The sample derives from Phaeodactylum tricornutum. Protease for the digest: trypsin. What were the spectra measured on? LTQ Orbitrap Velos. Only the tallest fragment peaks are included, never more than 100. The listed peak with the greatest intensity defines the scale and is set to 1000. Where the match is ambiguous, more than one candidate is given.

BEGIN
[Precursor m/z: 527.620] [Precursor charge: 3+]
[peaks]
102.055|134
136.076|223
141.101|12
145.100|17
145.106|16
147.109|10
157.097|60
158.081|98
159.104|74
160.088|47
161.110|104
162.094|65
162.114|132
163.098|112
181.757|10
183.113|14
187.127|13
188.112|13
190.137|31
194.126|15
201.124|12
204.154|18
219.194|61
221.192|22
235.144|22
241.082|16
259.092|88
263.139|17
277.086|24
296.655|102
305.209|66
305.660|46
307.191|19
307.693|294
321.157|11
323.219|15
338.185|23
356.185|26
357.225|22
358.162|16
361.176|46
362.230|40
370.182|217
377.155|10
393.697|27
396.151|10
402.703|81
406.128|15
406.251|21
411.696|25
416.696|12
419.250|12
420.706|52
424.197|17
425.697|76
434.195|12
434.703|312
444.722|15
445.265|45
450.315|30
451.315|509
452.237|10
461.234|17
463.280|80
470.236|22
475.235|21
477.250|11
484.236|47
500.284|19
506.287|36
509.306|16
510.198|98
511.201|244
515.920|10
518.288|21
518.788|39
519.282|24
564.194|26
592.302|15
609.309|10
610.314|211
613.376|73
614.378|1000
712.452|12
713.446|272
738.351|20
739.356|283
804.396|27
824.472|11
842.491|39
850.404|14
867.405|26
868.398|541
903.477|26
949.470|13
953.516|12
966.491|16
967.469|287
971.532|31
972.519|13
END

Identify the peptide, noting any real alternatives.
* [iTRAQ8plex]-GTM[Oxidation]EEVYK[iTRAQ8plex] - very high, 99%

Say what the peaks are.
y1 +K[iTRAQ8plex] = 451.315, y2 +Y = 614.378, y2^2 = 307.693, y3 +V = 713.446, y3^2 = 357.225, y4 +E = 842.491, y5 +E = 971.532, b1 +[iTRAQ8plex]-G = 362.230, b2 +T = 463.280, b3 +M[Oxidation] = 610.314, b4 +E = 739.356, b5 +E = 868.398, b6 +V = 967.469, y4-18 = 824.472, y5-18 = 953.516, b2-18 = 445.265, b3-18 = 592.302, b5-64 = 804.396, precursor-64^3 = 506.287, internal VY-28 = 235.144, internal EE-18 = 241.082, internal EE = 259.092, internal VY = 263.139, internal M[Oxidation]E = 277.086, internal EEV = 358.162, internal M[Oxidation]EE = 406.128, E immonium = 102.055, Y immonium = 136.076, tag ion = 305.209

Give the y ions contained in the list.
y1, y2, y3, y4 and y5.

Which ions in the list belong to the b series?
b1, b2, b3, b4, b5 and b6.

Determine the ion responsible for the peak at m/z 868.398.
m/z 868.398 represents b5, namely the first 5 residues (GTMEE), charge 1+.

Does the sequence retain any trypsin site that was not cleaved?
None present.